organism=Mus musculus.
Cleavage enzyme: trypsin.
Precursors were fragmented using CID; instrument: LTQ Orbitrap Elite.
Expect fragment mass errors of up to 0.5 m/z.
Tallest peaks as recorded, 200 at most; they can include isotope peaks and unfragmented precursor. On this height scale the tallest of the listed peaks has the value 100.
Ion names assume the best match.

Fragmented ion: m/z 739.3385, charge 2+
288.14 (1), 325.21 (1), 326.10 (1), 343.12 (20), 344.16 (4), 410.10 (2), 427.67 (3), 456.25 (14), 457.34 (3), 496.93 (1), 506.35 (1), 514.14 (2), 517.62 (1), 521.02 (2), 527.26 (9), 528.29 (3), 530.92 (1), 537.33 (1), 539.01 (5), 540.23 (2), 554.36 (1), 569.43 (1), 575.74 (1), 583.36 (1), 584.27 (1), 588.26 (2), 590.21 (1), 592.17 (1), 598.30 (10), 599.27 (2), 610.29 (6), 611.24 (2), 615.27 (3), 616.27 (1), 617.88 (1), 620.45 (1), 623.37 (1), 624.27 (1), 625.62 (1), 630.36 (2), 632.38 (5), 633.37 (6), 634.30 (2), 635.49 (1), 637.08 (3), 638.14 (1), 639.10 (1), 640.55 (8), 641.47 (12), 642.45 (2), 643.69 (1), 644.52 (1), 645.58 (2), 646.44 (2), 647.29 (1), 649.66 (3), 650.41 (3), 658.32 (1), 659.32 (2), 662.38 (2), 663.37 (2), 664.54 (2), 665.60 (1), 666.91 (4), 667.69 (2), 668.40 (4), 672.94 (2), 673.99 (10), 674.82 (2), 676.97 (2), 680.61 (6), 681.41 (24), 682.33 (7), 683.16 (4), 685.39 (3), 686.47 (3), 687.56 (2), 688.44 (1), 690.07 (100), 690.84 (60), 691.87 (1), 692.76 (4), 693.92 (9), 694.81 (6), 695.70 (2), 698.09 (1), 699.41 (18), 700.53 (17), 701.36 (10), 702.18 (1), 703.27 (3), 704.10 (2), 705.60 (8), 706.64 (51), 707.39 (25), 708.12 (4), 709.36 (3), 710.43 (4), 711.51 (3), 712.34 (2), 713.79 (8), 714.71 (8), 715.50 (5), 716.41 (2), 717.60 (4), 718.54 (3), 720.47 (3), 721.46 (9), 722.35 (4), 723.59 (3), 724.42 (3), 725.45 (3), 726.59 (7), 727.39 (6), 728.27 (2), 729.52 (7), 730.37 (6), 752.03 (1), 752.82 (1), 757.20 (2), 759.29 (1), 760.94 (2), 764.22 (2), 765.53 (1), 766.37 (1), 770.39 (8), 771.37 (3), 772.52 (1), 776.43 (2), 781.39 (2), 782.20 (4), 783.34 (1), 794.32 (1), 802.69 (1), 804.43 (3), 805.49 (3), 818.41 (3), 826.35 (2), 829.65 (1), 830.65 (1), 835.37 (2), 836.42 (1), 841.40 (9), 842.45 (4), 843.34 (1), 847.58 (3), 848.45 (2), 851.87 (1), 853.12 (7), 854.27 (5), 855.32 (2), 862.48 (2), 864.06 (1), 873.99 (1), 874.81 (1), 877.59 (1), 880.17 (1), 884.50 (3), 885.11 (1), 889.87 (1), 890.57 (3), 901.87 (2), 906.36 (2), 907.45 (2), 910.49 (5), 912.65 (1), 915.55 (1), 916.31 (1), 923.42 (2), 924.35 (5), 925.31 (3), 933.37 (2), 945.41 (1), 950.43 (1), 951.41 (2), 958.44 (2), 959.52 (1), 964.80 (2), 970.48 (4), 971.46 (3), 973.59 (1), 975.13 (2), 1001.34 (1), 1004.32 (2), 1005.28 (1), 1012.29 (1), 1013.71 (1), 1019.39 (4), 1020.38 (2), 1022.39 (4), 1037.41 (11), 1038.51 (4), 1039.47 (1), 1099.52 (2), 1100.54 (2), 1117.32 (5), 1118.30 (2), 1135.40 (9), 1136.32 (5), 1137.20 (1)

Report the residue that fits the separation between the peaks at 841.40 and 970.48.
Gap of 129.08 observed, consistent with residue mass 129.04 for glutamate (E).

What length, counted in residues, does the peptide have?
The peptide is 15 residues long.

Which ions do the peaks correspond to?
y3 +PAR (343.12), y4 +L (456.25), y5 +A (527.26), y6 +A (598.30), y7 +T (699.41), y8 +A (770.39), y9 +A (841.40), y10 +E (970.48), y11 +E (1099.52), b6 (637.08), b7 +A (708.12), b11 (1022.39), b12 +L (1135.40), b7-H3PO4 (610.29), b9-H3PO4 (782.20), b11-H3PO4 (924.35), b12-H3PO4 (1037.41), y7-H2O or b8-H3PO4 (681.41), precursor-H3PO4 2+ (690.07), y4 isotope (457.34), y5 isotope (528.29), y6 isotope (599.27), b7-H3PO4 isotope (611.24), b6 isotope (638.14), y8 isotope (771.37), b9-H3PO4 isotope (783.34), y9 isotope (842.45), b11-H3PO4 isotope (925.31), y10 isotope (971.46), b12-H3PO4 isotope (1038.51), b12 isotope (1136.32)

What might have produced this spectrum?
GPGS(ph)EEAATAALPAR
Match probability: 98%

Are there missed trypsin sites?
None.

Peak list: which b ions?
b6, b7, b11 and b12.

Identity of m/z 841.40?
The ion observed at m/z 841.40 is y9. It represents the last 9 residues (AATAALPAR), charge 1+.

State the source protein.
AP-3 complex subunit beta-2 (Ap3b2, Q9JME5), residues 279 to 293.